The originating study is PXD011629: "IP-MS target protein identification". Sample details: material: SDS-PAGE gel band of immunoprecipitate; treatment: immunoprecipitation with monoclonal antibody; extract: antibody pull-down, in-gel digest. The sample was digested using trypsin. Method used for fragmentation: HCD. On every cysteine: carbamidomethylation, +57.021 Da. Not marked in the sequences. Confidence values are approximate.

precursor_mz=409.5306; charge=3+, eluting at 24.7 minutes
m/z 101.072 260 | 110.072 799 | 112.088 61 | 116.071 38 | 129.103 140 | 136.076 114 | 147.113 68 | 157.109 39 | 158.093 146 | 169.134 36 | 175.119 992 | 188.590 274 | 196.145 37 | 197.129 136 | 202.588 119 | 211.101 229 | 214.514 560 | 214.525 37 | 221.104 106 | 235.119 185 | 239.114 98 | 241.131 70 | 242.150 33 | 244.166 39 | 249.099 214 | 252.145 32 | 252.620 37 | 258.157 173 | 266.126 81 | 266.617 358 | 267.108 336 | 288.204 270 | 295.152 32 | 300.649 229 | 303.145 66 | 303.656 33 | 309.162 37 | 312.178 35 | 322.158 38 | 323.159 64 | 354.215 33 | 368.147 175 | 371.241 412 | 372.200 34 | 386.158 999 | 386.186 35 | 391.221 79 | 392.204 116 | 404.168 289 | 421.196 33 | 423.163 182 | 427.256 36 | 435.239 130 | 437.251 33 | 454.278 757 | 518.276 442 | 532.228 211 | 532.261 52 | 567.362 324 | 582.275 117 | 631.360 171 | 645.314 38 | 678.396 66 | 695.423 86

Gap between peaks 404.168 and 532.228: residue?
Gap of 128.060 observed, consistent with residue mass 128.059 for glutamine (Q).

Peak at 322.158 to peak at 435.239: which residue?
The gap is 113.081, which matches leucine or isoleucine (L/I), residue mass 113.084.

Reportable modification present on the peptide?
Yes, the following: oxidation on M6 and oxidation on M8.

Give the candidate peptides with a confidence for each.
HEHQLM[+15.9949]LM[+15.9949]R [99%]

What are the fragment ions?
- 175.12: y1
- 322.16: y2
- 435.24: y3
- 582.28: y4
- 267.11: b2
- 404.17: b3
- 202.59: b3²⁺
- 532.23: b4
- 266.62: b4²⁺
- 645.31: b5
- 323.16: b5²⁺
- 157.11: y1-H2O
- 158.09: y1-NH3
- 258.16: y2-CH4SO
- 371.24: y3-CH4SO
- 518.28: y4-CH4SO
- 631.36: y5-CH4SO
- 249.10: b2-H2O
- 386.16: b3-H2O
- 239.11: a2
- 242.15: int(QL)
- 266.13: int(HQ)
- 101.07: imm(Q)
- 110.07: imm(H)
- 112.09: imm(R-NH3)